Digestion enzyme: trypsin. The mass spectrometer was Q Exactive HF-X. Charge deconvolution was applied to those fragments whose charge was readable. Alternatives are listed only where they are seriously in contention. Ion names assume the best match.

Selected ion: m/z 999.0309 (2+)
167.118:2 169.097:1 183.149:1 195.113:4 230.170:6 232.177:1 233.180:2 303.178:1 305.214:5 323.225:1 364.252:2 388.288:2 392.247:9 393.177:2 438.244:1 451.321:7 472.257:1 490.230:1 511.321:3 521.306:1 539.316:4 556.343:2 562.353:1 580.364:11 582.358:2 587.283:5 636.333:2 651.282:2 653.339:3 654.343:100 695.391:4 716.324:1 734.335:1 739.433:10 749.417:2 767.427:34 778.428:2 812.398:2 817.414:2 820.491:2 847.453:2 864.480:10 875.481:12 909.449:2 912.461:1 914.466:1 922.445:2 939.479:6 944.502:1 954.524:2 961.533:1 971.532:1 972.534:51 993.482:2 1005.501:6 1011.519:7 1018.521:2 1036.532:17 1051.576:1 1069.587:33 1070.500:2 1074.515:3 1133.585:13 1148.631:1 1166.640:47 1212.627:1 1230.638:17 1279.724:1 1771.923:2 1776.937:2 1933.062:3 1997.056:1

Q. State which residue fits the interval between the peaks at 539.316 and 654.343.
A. Gap of 115.027 observed, consistent with residue mass 115.027 for aspartate (D).

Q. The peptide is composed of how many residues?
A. Residues: 12.

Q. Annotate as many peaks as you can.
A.
int(PP-28)	167.118
int(PP)	195.113
whole tag	305.214
a1	364.252
b1	392.247
y1	451.321
a2	511.321
b2-18	521.306
b2	539.316
y2-18	562.353
y2	580.364
b3-18	636.333
int(PPPPM[Oxidation]D)	651.282
b3	654.343
y3	695.391
a4	739.433
b4-18	749.417
b4	767.427
y4-64	778.428
b5	864.480
y5-64	875.481
y5-17	922.445
y5	939.479
b6	961.533
y6-64	972.534
y6-18	1018.521
y6	1036.532
y7-64	1069.587
y7	1133.585
y8-64	1166.640
y8-18	1212.627
y8	1230.638
y9-64	1279.724
parent	1997.056

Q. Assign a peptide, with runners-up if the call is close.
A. [TMTpro]-SFDIPPPPM[Oxidation]DEK[TMTpro] 99%

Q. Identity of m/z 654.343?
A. Peak at m/z 654.343, assigned b3: the first 3 residues (SFD), charge 1+.

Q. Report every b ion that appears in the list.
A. b1, b2, b3, b4, b5 and b6.